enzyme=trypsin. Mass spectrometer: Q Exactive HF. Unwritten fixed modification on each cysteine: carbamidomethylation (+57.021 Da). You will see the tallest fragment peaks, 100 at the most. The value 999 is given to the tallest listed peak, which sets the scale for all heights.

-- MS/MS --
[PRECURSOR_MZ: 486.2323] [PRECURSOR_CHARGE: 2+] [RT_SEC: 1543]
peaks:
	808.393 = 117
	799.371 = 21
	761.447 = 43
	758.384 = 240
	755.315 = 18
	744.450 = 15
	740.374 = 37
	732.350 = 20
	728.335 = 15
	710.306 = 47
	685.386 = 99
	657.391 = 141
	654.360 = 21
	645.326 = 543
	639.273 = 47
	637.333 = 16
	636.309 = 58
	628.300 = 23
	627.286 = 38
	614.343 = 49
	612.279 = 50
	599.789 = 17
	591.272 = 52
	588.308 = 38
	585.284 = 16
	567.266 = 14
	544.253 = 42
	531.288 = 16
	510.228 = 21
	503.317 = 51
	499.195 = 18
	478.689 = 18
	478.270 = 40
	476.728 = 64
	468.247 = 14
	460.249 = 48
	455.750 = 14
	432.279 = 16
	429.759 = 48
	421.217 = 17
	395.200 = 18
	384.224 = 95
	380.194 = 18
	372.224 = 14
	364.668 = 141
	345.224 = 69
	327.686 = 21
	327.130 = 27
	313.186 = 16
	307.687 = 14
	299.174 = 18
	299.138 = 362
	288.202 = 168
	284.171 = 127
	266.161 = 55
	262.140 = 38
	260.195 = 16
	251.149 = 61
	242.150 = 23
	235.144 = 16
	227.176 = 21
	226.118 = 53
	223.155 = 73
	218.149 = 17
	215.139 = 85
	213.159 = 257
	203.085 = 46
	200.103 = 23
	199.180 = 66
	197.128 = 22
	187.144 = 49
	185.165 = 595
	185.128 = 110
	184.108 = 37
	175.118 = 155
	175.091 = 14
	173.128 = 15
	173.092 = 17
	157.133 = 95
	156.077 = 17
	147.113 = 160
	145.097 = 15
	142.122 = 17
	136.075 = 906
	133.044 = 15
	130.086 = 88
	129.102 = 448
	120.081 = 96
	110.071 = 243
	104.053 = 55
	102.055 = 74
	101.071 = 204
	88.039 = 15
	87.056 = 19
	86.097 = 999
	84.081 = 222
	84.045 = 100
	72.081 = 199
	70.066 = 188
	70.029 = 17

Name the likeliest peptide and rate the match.
YYGQDAVR (near certain, 99%)

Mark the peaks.
175.118 is y1; 345.224 is y3; 460.249 is y4; 588.308 is y5; 645.326 is y6; 808.393 is y7; 327.130 is b2; 628.300 is y6-NH3; 299.138 is a2; 72.081 is imm. V; 84.045 is imm. Q-NH3; 88.039 is imm. D; 101.071 is imm. Q; 136.075 is imm. Y

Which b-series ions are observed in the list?
b2.

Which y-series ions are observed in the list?
y1, y3, y4, y5, y6 and y7.

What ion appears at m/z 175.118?
That peak, m/z 175.118, is y1: the last residue (R), charge 1+.